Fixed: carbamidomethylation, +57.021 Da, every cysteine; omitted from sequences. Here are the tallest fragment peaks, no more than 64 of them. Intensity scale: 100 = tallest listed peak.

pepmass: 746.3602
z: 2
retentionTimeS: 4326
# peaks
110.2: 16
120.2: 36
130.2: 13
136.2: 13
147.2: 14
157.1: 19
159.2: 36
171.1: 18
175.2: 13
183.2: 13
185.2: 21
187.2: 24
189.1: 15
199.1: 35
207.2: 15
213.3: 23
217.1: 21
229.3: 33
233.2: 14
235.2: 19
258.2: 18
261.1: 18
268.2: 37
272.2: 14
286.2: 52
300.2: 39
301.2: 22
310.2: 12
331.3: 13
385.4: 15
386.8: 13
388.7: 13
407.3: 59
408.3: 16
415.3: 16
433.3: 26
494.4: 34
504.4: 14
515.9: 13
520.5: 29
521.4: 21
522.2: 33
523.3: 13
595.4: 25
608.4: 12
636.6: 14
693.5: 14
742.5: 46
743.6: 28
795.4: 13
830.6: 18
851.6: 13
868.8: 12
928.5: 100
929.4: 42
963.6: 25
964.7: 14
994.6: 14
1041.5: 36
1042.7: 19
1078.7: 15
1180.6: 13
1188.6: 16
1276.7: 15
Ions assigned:
147.2 → y1
310.2 → y2
407.3 → y3
494.4 → y4
595.4 → y5
742.5 → y6
928.5 → y7
1041.5 → y8
1188.6 → y9
217.1 → b2
130.2 → y1-NH3
199.1 → b2-H2O
286.2 → b3-H2O
433.3 → b4-H2O
189.1 → a2
120.2 → Imm-F
136.2 → Imm-Y
159.2 → Imm-W
408.3 → y3 13C
743.6 → y6 13C
929.4 → y7 13C
1042.7 → y8 13C
Top candidate: DTSFLWFTSPYK
Confidence in the match: 99%
PTMs: none | Molecular formula: C73H98N14O20 | Calculated mass: 1490.7082 Da | Precursor error: -1.6 ppm | Explained intensity: 48% | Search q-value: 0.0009 | Species: Homo sapiens | Precursor neutral mass: 1490.706 Da | Termini: one end was not made by the enzyme | Residues the ladder does not order: D1-T2

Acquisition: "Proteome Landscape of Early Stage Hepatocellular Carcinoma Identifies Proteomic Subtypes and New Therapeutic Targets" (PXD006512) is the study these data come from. The material is from Homo sapiens. Protease used: trypsin. Instrument: Orbitrap Fusion, HCD. Fragment tolerance: 0.5 m/z.